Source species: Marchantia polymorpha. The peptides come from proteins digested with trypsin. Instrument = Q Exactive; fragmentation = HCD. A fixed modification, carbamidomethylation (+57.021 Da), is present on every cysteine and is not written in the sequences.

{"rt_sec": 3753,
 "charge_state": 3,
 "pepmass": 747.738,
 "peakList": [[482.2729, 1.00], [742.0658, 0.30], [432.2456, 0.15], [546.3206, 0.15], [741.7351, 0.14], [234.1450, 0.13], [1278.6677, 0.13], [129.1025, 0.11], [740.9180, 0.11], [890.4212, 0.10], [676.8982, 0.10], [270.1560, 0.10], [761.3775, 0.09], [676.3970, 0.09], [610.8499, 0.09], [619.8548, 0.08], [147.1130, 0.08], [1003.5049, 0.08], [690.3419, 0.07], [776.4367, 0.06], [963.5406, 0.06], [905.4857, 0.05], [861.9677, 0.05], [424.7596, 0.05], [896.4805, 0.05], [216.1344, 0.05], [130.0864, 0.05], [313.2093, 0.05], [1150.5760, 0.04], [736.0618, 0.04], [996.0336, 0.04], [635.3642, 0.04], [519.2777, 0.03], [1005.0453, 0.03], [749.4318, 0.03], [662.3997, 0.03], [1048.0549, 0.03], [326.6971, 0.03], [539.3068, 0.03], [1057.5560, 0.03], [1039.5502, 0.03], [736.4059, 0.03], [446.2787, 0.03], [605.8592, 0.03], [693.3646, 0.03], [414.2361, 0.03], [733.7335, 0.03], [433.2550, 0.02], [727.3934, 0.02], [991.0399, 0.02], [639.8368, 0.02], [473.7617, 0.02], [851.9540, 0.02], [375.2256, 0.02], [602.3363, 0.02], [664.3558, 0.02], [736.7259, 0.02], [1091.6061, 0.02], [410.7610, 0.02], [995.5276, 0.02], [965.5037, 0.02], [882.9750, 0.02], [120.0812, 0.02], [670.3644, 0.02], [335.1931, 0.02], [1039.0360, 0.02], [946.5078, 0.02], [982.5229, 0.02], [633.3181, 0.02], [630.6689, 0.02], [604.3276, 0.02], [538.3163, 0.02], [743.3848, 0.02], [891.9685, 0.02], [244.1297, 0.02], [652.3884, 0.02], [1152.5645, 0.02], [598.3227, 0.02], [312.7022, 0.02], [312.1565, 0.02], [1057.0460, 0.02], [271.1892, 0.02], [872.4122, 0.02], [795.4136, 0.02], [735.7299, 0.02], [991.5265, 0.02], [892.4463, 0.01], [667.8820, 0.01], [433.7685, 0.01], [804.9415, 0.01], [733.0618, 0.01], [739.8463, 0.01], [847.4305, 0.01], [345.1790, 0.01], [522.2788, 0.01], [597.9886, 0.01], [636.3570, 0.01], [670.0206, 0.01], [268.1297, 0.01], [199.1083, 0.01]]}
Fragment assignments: b8 2+ 482.2729 | precursor-NH3 3+ 742.0658 | y4 432.2456 | b9 2+ 546.3206 | precursor-H2O 3+ 741.7351 | y2 234.1450 | y12 1278.6677 | y1-H2O 129.1025 | b12 2+ 740.9180 | y9 890.4212 | b11 2+ iso1 676.8982 | b4 2+ 270.1560 | y8 761.3775 | b11 2+ 676.3970 | b10-H2O 2+ 610.8499 | b10 2+ 619.8548 | y1 147.1130 | y10 1003.5049 | y7 690.3419 | b13 2+ 776.4367 | b8 963.5406 | b16 2+ 905.4857 | b15 2+ 861.9677 | b7 2+ 424.7596 | b16-H2O 2+ 896.4805 | y2-H2O 216.1344 | y1-NH3 130.0864 | b2 313.2093 | y11 1150.5760 | b18-H2O 2+ iso1 996.0336 | b5-NH3 635.3642 | y5 519.2777 | b19 2+ 1048.0549 | b5 2+ 326.6971 | b4 539.3068 | y4-H2O 414.2361 | y12 2+ 639.8368 | b8-NH3 2+ 473.7617 | y16 2+ 851.9540 | b6 2+ 375.2256 | b18-H2O 2+ 995.5276 | F immonium 120.0812 | y3 335.1931 | b19-H2O 2+ 1039.0360 | b8-NH3 946.5078 | y6 633.3181 | int(DK) 244.1297 | b5 652.3884 | int(PVD) 312.1565 | y9-H2O 872.4122 | y15 2+ 795.4136 | b11-NH3 2+ 667.8820 | b14 2+ 804.9415 | b4-NH3 522.2788 | int(PT) 199.1083
Peptide: RRPEIPVDKFIEAGNSPTSK [0.99]
Chemical formula: C98H161N29O31
Calculated monoisotopic mass: 2240.1913 Da
Share of listed intensity explained: 82%
Backbone bonds with an ion: 17 of 19
Measured neutral mass: 2240.192 Da